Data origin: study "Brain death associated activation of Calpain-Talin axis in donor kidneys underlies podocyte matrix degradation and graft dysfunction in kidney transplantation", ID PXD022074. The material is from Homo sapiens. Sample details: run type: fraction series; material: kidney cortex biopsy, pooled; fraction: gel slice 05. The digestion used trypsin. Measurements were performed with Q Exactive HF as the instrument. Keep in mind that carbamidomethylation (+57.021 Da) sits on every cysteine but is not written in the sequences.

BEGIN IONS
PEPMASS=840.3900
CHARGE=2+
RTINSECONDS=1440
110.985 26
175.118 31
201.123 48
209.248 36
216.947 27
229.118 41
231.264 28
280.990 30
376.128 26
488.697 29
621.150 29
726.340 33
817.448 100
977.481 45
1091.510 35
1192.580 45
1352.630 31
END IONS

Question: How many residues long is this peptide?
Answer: Length: 15 residues.

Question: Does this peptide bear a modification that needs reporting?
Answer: Negative.

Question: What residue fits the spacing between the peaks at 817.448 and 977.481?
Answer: The observed gap, 160.033, agrees with the residue mass of cysteine (C) with carbamidomethylation, 160.031.

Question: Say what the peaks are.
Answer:
175.118  y1 +R
817.448  y8
977.481  y9 +C
1091.510  y10 +N
1192.580  y11 +T
726.340  y13^2+ +VC
229.118  b2 +EV
201.123  a2
376.128  internal CTN

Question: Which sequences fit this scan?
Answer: EVVCTNCPTGTTGKR (highly likely)

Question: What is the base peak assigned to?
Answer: Peak at m/z 817.448, assigned y8: the last 8 residues (PTGTTGKR), charge 1+.